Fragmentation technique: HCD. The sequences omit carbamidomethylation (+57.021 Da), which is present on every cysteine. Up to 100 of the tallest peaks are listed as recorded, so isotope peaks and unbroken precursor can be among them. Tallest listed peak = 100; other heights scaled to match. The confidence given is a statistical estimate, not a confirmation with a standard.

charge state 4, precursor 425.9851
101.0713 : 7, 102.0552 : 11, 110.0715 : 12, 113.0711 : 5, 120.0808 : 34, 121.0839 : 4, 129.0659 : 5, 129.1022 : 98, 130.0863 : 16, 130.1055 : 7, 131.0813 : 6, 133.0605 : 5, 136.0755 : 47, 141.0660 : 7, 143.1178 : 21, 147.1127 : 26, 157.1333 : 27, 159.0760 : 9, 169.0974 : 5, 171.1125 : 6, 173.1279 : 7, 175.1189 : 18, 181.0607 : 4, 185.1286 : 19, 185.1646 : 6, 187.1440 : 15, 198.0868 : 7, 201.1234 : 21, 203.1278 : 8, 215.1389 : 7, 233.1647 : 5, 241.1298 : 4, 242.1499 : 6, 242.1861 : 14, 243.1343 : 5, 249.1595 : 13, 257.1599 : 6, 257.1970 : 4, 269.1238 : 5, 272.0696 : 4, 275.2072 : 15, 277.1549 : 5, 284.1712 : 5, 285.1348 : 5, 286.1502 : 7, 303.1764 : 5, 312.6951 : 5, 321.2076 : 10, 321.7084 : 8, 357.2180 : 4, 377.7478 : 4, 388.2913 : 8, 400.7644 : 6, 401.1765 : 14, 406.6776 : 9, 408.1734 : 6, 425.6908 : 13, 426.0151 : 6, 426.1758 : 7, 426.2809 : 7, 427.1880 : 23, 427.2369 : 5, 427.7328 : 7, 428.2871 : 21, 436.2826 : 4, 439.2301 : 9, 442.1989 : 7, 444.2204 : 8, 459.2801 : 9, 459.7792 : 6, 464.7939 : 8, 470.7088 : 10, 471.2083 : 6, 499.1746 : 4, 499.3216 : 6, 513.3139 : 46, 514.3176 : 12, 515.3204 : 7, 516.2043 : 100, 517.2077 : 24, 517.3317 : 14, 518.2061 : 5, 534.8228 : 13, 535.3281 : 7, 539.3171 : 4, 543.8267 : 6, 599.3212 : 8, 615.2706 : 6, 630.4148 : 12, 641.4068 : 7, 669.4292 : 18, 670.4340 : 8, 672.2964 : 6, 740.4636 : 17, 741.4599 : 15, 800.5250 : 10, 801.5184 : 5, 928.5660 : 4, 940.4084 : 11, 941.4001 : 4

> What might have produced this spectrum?
#1 REDDVGTGAGLLEIKK - firm, 99%

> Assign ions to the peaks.
102.0552 -> E immonium; 129.1022 -> y1-H2O; 130.0863 -> y1-NH3; 130.1055 -> y1-H2O isotope; 147.1127 -> y1; 242.1499 -> int AGL; 257.1970 -> y2-H2O; 269.1238 -> b2-NH3; 275.2072 -> y2; 286.1502 -> b2; 388.2913 -> y3; 400.7644 -> y7²⁺; 401.1765 -> b3; 406.6776 -> b8-H2O²⁺; 436.2826 -> y8²⁺; 442.1989 -> b9-H2O²⁺; 464.7939 -> y9²⁺; 470.7088 -> b10-H2O²⁺; 471.2083 -> b10-H2O²⁺ isotope; 499.1746 -> b4-NH3; 499.3216 -> y4-H2O; 516.2043 -> b4; 517.2077 -> b4 isotope; 517.3317 -> y4; 518.2061 -> b4 2nd isotope; 534.8228 -> y11-H2O²⁺; 535.3281 -> y11-H2O²⁺ isotope; 543.8267 -> y11²⁺; 615.2706 -> b5; 630.4148 -> y5; 672.2964 -> b6; 800.5250 -> y7; 940.4084 -> b10-H2O; 941.4001 -> b10-NH3

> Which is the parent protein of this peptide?
T-complex protein 1 subunit gamma (CCT3, P49368), residues 339 to 354.

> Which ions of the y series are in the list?
y1, y2, y3, y4, y5, y7, y8, y9 and y11.

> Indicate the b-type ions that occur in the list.
b2, b3, b4, b5 and b6.